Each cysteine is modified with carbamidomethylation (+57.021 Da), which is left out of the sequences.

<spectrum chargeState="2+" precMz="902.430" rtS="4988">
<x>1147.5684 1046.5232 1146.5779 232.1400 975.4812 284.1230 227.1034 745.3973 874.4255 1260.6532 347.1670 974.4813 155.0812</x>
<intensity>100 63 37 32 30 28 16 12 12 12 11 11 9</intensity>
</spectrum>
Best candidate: MEGPEITATEAVLDN(deam)GR
Confidence in the match: 0.98
Calculated mass: 1802.8356 Da; Intensity explained: 80%
Annotation:
155.08 → int. GP
227.10 → int. PE
232.14 → y2
347.17 → y3
745.40 → y7
874.43 → y8
975.48 → y9
1046.52 → y10
1147.57 → y11
1260.65 → y12

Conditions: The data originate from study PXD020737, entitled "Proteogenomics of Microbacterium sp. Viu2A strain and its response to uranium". This sample is of Microbacterium sp. origin. Sample details: strain: Viu2A. The enzyme used for digestion was trypsin. Measurements were performed with Q Exactive HF as the instrument.